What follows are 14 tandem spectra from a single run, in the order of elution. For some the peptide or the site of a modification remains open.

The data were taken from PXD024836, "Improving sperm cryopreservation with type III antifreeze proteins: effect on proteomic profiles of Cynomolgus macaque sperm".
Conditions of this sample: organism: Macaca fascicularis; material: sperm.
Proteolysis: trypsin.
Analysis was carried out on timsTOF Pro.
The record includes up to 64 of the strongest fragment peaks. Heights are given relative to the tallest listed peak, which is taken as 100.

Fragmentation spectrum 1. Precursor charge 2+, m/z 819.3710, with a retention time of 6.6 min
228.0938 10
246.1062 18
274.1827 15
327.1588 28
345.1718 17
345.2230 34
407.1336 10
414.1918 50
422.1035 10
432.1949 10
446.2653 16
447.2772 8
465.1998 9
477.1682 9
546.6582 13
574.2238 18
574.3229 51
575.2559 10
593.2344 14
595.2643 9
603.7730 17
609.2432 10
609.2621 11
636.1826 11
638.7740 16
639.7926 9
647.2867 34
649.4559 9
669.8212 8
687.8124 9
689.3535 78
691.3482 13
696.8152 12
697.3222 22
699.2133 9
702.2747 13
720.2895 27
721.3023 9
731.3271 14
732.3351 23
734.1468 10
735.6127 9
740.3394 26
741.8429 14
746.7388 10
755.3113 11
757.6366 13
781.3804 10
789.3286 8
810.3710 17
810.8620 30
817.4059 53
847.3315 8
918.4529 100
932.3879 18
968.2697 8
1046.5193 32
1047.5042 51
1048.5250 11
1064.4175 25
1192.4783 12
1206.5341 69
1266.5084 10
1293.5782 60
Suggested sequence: SASVSC(cam)QTQDQTAVR, confident
Mods: carbamidomethylation on C6 | Cleavages seen: 12 of 14 | Order not fixed by the main ion series: S1-A2, V14-R15
Explained peaks: 274.1827 is y2 | 345.2230 is y3 | 446.2653 is y4 | 574.3229 is y5 | 689.3535 is y6 | 817.4059 is y7 | 918.4529 is y8 | 1046.5193 is y9 | 1206.5341 is y10 | 603.7730 is y10(2+) | 1293.5782 is y11 | 647.2867 is y11(2+) | 696.8152 is y12(2+) | 740.3394 is y13(2+) | 246.1062 is b3 | 345.1718 is b4 | 720.2895 is b7 | 1064.4175 is b10 | 1192.4783 is b11 | 595.2643 is y10-NH3(2+) | 638.7740 is y11-NH3(2+) | 687.8124 is y12-H2O(2+) | 731.3271 is y13-H2O(2+) | 228.0938 is b3-H2O | 327.1588 is b4-H2O | 414.1918 is b5-H2O | 574.2238 is b6-H2O | 702.2747 is b7-H2O | 810.3710 is precursor-H2O(2+) | 810.8620 is precursor-NH3(2+) | 477.1682 is SC(cam)QT internal

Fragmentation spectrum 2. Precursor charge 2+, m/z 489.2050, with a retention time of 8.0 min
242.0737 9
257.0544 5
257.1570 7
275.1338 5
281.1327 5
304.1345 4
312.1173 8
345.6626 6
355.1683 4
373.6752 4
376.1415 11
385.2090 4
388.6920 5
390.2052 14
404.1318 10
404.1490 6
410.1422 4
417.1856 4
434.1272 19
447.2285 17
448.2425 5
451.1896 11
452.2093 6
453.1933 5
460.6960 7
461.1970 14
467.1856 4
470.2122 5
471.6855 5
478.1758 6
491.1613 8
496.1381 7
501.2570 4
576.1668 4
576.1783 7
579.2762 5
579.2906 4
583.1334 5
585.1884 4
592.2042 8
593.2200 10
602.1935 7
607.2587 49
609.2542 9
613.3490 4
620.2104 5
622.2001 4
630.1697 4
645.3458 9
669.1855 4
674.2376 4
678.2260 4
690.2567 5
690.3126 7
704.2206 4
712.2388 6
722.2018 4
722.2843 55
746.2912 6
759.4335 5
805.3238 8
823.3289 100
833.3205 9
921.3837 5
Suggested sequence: GPTDC(cam)GWGK, confident
Mods: carbamidomethylation on C5 | Cleavages seen: 6 of 8 | Order not fixed by the main ion series: W7-K9
Explained peaks: 390.2052 is y3 | 447.2285 is y4 | 607.2587 is y5 | 304.1345 is y5(2+) | 722.2843 is y6 | 823.3289 is y7 | 460.6960 is y8(2+) | 805.3238 is y7-H2O | 404.1318 is C(cam)GW internal | 434.1272 is TDC(cam)G internal

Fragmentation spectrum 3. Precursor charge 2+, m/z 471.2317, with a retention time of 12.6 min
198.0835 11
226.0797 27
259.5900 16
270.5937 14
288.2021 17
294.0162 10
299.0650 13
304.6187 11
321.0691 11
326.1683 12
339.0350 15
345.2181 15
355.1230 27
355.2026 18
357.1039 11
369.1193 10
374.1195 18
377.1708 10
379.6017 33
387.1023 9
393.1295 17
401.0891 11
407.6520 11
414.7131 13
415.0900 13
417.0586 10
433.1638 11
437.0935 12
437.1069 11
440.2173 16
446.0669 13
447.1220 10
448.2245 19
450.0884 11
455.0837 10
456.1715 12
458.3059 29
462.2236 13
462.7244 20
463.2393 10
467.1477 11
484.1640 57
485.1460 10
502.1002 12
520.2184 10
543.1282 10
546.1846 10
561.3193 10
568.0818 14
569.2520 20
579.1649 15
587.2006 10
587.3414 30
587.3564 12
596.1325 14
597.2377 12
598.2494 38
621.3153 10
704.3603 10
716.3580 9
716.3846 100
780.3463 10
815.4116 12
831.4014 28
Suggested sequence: QD(-h2o)EELLGR, leaning
Explained peaks: 345.2181 is y3 | 458.3059 is y4 | 587.3564 is y5 | 716.3846 is y6 | 226.0797 is b2 | 355.1230 is b3 | 484.1640 is b4 | 597.2377 is b5 | 467.1477 is b4-NH3 | 198.0835 is a2 | 456.1715 is a4 | 569.2520 is a5 | 462.2236 is precursor-H2O(2+) | 462.7244 is precursor-NH3(2+)

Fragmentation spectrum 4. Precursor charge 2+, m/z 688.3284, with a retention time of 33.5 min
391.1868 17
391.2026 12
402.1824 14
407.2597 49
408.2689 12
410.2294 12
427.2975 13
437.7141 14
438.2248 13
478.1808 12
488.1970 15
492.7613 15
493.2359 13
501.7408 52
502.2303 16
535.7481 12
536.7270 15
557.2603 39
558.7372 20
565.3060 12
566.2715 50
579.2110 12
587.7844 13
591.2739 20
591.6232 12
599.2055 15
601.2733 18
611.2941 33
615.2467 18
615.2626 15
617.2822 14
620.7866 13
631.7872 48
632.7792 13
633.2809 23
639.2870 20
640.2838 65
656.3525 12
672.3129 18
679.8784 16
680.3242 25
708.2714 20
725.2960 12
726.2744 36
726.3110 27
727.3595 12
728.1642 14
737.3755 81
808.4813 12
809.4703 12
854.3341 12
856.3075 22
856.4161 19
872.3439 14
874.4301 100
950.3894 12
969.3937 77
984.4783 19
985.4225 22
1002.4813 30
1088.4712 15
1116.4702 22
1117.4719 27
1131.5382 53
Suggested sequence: LMEQHSQDFIK, confident
Mods: none | Cleavages seen: 8 of 10 | Order not fixed by the main ion series: Q7-D8, I10-K11
Explained peaks: 407.2597 is y3 | 737.3755 is y6 | 874.4301 is y7 | 437.7141 is y7(2+) | 1002.4813 is y8 | 501.7408 is y8(2+) | 1131.5382 is y9 | 566.2715 is y9(2+) | 631.7872 is y10(2+) | 502.2303 is b4 | 639.2870 is b5 | 726.3110 is b6 | 969.3937 is b8 | 1116.4702 is b9 | 558.7372 is b9(2+) | 856.4161 is y7-H2O | 984.4783 is y8-H2O | 493.2359 is y8-NH3(2+) | 557.2603 is y9-H2O(2+) | 611.2941 is a5 | 1088.4712 is a9 | 1117.4719 is b9+i

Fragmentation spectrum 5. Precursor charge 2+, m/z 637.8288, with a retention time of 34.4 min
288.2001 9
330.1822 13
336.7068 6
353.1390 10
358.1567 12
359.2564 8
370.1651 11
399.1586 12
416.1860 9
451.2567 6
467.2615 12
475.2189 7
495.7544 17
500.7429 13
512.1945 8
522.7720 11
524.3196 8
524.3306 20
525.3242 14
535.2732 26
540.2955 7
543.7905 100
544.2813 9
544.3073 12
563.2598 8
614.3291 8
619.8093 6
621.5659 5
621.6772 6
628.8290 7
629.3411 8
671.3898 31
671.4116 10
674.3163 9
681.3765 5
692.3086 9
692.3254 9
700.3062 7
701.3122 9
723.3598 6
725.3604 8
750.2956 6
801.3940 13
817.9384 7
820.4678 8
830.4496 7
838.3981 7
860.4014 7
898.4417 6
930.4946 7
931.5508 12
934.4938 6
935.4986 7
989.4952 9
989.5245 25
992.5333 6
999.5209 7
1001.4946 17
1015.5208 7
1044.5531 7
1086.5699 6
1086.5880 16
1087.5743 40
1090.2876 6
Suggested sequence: STPGNFFHVLR, confident
Mods: none | Cleavages seen: 5 of 10 | Order not fixed by the main ion series: S1-T2, G4-F6, H8-V9, L10-R11
Explained peaks: 288.2001 is y2 | 524.3306 is y4 | 671.3898 is y5 | 989.5245 is y8 | 1086.5880 is y9 | 543.7905 is y9(2+) | 535.2732 is y9-NH3(2+) | 628.8290 is precursor-H2O(2+) | 416.1860 is PGNF internal | 563.2598 is PGNFF internal

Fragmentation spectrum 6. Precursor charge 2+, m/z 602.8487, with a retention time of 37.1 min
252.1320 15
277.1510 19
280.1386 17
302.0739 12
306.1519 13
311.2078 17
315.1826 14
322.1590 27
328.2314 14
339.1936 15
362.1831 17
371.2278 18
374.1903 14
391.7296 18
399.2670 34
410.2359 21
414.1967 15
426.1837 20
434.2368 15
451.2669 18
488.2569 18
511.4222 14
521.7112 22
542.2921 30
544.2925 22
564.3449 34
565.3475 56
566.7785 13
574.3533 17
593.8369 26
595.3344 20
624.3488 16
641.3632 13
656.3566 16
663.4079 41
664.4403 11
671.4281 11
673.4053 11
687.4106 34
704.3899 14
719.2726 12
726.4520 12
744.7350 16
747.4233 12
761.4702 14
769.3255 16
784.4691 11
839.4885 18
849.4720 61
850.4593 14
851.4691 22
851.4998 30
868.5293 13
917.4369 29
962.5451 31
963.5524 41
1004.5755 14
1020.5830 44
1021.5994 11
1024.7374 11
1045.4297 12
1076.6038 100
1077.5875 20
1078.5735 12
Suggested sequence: KGGIADVLLYR, confident
Mods: none | Cleavages seen: 6 of 10 | Order not fixed by the main ion series: A5-D6, L9-R11
Explained peaks: 451.2669 is y3 | 564.3449 is y4 | 663.4079 is y5 | 849.4720 is y7 | 962.5451 is y8 | 1076.6038 is y10 | 542.2921 is b6 | 641.3632 is b7 | 434.2368 is y3-NH3 | 410.2359 is b5-NH3 | 593.8369 is precursor-H2O(2+)

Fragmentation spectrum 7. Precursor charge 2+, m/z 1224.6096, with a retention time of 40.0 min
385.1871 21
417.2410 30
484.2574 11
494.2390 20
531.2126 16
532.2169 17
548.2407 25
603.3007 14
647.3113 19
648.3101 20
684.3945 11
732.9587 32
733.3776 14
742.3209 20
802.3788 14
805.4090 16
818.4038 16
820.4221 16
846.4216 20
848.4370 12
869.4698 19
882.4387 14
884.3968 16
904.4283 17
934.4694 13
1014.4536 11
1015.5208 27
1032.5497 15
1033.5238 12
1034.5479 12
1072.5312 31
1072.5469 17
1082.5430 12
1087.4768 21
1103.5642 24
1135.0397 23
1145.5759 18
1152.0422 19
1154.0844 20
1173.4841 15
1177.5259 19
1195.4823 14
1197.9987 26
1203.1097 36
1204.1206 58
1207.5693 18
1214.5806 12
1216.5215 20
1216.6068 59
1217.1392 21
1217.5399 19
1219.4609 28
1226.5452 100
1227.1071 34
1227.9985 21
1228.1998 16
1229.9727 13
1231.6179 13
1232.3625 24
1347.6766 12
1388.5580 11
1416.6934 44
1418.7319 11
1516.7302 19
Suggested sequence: AAYNQVK(carb)TIAQGNLSNTDVQAAK, tentative
Explained peaks: 417.2410 is y4 | 846.4216 is y8 | 1416.6934 is y14 | 548.2407 is b5 | 647.3113 is b6 | 818.4038 is b7 | 1032.5497 is b9 | 1103.5642 is b10 | 1231.6179 is b11 | 531.2126 is b5-NH3 | 1015.5208 is b9-NH3

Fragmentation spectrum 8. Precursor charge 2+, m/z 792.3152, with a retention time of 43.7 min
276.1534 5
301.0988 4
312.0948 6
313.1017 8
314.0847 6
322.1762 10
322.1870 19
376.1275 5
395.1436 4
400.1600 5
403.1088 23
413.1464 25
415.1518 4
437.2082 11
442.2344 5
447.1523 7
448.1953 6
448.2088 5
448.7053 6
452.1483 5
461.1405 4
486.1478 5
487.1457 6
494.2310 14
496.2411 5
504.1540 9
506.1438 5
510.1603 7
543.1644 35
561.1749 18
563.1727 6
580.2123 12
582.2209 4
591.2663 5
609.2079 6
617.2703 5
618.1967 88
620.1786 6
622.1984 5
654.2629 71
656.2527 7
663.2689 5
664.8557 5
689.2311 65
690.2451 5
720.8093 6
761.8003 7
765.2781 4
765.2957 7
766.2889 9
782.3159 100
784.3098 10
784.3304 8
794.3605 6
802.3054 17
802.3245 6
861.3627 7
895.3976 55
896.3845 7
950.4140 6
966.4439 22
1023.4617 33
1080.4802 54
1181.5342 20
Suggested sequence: C(pyrocam)VC(cam)TGGAIQC(cam)GDFR, fairly confident
Mods: cyclised carbamidomethylation on C1, carbamidomethylation on C3 and carbamidomethylation on C10 | Cleavages seen: 11 of 13 | Order not fixed by the main ion series: V2-C3, F13-R14
Explained peaks: 322.1870 is y2 | 437.2082 is y3 | 494.2310 is y4 | 654.2629 is y5 | 782.3159 is y6 | 895.3976 is y7 | 448.2088 is y7(2+) | 966.4439 is y8 | 1023.4617 is y9 | 1080.4802 is y10 | 1181.5342 is y11 | 591.2663 is y11(2+) | 720.8093 is y13(2+) | 403.1088 is b3 | 504.1540 is b4 | 561.1749 is b5 | 618.1967 is b6 | 689.2311 is b7 | 802.3245 is b8 | 765.2957 is y6-NH3 | 486.1478 is b4-H2O | 543.1644 is b5-H2O | 784.3098 is b8-H2O | 376.1275 is C(cam)TGG internal | 461.1405 is QC(cam)GD internal

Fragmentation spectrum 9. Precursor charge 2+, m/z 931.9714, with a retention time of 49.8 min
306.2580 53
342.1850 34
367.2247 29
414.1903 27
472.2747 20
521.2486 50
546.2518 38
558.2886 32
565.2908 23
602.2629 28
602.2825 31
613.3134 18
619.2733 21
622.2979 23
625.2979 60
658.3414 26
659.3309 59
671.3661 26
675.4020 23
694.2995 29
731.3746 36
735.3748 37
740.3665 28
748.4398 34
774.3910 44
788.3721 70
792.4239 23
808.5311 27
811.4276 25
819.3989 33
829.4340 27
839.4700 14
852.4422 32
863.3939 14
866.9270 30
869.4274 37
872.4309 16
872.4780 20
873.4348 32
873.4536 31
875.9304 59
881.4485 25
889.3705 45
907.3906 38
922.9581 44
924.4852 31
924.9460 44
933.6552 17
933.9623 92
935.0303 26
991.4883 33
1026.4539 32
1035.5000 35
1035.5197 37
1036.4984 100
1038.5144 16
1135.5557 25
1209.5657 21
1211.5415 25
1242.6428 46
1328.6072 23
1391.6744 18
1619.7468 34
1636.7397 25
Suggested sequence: IIGTSDAAVYHLTTDGTK, leaning
Explained peaks: 521.2486 is y5 | 622.2979 is y6 | 735.3748 is y7 | 872.4309 is y8 | 1035.5197 is y9 | 1391.6744 is y13 | 1636.7397 is y16 | 472.2747 is b5 | 658.3414 is b7 | 991.4883 is b10 | 1619.7468 is y16-NH3 | 866.9270 is y17-NH3(2+) | 367.2247 is b4-H2O | 922.9581 is precursor-H2O(2+)

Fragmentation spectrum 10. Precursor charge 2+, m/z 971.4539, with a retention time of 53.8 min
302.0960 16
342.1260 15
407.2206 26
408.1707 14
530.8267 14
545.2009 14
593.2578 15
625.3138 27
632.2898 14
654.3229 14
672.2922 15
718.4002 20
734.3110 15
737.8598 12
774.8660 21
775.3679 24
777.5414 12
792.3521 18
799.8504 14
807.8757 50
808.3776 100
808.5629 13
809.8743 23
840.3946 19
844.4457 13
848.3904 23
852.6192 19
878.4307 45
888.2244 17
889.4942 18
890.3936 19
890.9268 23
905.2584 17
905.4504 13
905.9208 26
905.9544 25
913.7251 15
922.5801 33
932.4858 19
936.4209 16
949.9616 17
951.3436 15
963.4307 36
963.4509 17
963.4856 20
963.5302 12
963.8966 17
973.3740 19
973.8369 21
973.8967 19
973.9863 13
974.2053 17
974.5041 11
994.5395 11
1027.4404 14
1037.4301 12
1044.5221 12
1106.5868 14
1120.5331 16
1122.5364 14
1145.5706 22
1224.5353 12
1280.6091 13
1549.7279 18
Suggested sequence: DVLPEDAGTYYC(cam)VK(carb)LR, tentative
Explained peaks: 718.4002 is y5 | 1044.5221 is y7 | 1145.5706 is y8 | 807.8757 is y13(2+) | 1224.5353 is b11

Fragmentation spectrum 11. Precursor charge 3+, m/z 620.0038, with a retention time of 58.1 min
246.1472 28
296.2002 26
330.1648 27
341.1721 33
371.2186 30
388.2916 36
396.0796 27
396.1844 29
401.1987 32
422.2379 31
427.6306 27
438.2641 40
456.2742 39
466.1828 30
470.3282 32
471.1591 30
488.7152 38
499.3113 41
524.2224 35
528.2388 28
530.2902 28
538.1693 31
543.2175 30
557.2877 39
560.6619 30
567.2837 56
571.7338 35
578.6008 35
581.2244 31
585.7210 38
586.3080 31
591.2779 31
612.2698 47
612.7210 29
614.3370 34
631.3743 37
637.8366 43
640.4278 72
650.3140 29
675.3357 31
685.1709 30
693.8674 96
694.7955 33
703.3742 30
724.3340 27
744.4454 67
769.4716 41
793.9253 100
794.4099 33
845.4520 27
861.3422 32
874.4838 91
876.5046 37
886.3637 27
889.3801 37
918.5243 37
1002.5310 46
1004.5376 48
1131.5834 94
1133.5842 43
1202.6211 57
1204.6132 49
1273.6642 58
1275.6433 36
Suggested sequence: SAISLLAAEEEINQ(deam)LKK, tentative; else SAISLLAAEEEIN(deam)QLKK, tentative
These differ only in where the modification sits.
Explained peaks for the first candidate: 388.2916 is y3 | 631.3743 is y5 | 1002.5310 is y8 | 1131.5834 is y9 | 1202.6211 is y10 | 1273.6642 is y11 | 693.8674 is y12(2+) | 793.9253 is y14(2+) | 557.2877 is y9-H2O(2+) | 614.3370 is precursor-NH3(3+)

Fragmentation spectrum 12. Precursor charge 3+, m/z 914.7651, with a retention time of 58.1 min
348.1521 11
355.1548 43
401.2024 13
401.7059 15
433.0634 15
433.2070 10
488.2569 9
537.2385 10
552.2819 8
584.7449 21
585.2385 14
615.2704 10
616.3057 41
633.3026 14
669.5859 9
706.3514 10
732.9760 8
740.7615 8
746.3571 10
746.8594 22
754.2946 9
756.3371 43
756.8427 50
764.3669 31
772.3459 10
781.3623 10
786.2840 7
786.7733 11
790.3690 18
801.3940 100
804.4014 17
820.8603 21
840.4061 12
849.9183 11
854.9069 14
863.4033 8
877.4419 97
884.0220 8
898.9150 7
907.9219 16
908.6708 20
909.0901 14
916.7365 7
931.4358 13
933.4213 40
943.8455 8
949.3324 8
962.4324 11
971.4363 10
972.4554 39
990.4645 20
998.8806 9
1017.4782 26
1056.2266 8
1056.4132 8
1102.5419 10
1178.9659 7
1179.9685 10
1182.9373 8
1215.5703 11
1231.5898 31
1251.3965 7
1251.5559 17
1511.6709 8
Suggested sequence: NHN(deam)GLLNLPQEPYSFSEPAQQAMR, leaning; else N(deam)HNGLLNLPQEPYSFSEPAQQAMR, doubtful
These differ only in where the modification sits.
Explained peaks for the first candidate: 633.3026 is y5 | 801.3940 is y7 | 401.2024 is y7(2+) | 1017.4782 is y9 | 1251.5559 is y11 | 1511.6709 is y13 | 756.3371 is y13(2+) | 820.8603 is y14(2+) | 933.4213 is y16(2+) | 537.2385 is b5 | 764.3669 is b7 | 877.4419 is b8 | 1102.5419 is b10 | 1231.5898 is b11 | 616.3057 is b11(2+) | 746.3571 is b13(2+) | 863.4033 is b15(2+) | 971.4363 is b17(2+) | 781.3623 is b14-NH3(2+) | 854.9069 is b15-NH3(2+) | 962.4324 is b17-H2O(2+) | 909.0901 is precursor-NH3(3+) | 348.1521 is PYS internal | 355.1548 is PQE internal | 615.2704 is PQEPY internal | 756.8427 is y13(2+)+i

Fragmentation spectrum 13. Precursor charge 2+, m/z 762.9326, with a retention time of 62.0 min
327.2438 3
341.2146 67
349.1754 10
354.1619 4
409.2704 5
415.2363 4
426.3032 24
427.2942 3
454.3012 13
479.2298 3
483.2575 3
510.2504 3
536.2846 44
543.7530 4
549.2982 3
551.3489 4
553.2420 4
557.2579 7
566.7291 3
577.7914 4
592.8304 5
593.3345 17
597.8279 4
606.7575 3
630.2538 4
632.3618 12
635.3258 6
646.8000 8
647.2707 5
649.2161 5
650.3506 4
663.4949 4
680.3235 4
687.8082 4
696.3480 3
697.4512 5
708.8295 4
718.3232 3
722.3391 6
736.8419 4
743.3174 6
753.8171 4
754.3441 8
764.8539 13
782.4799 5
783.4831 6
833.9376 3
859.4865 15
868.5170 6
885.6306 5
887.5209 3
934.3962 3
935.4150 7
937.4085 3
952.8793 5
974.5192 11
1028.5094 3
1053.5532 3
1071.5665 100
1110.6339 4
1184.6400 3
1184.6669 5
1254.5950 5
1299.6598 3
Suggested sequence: ILNLPN(deam)GGIIGISSR, fairly confident
Mods: deamidation on N6 | Cleavages seen: 6 of 14 | Order not fixed by the main ion series: I1-N3, G7-I9, I10-I12, S13-R15
Explained peaks: 349.1754 is y3 | 632.3618 is y6 | 859.4865 is y9 | 974.5192 is y10 | 1071.5665 is y11 | 536.2846 is y11(2+) | 1184.6669 is y12 | 592.8304 is y12(2+) | 341.2146 is b3 | 454.3012 is b4 | 551.3489 is b5 | 1053.5532 is y11-H2O | 426.3032 is a4

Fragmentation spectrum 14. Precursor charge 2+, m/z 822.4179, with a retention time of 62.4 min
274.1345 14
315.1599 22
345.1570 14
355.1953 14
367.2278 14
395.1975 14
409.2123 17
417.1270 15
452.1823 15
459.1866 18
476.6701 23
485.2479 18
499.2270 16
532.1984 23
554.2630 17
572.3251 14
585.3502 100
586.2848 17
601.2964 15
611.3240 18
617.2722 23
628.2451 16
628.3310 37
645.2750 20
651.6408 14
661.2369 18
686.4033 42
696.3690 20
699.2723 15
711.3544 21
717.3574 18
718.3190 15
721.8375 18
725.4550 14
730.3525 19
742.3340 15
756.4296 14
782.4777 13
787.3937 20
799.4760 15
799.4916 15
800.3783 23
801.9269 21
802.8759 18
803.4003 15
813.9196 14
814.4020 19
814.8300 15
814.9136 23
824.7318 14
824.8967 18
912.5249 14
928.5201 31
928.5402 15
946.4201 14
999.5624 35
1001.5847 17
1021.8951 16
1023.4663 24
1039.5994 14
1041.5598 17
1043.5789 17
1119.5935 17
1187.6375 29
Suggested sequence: ALC(cam)NWAELTPEVLK, confident
Mods: carbamidomethylation on C3 | Cleavages seen: 7 of 13 | Order not fixed by the main ion series: A1-L2, N4-W5, P10-K14
Explained peaks: 585.3502 is y5 | 686.4033 is y6 | 799.4916 is y7 | 928.5402 is y8 | 999.5624 is y9 | 730.3525 is y12(2+) | 345.1570 is b3 | 645.2750 is b5 | 782.4777 is y7-NH3 | 721.8375 is y12-NH3(2+) | 628.2451 is b5-NH3 | 699.2723 is b6-NH3 | 813.9196 is precursor-NH3(2+)